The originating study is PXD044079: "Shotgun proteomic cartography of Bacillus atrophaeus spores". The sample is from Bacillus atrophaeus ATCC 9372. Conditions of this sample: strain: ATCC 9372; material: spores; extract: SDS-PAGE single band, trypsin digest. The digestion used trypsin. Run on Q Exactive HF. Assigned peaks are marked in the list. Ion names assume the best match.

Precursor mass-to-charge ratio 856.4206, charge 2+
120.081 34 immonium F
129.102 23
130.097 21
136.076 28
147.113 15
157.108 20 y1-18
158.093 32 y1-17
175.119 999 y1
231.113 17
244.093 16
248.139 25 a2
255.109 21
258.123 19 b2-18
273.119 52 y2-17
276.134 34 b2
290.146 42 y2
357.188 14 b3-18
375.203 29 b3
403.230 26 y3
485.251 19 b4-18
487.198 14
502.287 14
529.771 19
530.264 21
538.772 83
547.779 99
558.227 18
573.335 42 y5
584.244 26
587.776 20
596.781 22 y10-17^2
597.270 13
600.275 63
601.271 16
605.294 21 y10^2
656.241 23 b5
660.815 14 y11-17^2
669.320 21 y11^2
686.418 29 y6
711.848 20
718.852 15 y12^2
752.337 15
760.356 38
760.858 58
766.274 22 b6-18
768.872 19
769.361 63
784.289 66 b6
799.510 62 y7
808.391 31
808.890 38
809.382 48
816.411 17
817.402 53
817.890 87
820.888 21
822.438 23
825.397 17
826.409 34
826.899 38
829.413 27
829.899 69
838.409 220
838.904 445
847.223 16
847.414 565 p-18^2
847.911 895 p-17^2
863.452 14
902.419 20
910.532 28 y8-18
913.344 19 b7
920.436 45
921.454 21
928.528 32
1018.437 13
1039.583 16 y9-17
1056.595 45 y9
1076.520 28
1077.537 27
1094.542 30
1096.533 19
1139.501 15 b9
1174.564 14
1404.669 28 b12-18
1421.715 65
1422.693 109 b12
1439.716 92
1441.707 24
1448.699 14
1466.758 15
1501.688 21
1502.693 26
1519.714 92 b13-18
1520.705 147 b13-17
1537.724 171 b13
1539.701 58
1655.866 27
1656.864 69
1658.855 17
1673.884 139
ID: QFVQDQELLGILDR plus a calcium ion in place of two protons (+37.947 Da), site not determined
ID confidence: 90%
Could also be: none close
Protein: Spore coat protein (BATR1942_02180, A0ABM5LUP9); Taxon: Bacillus atrophaeus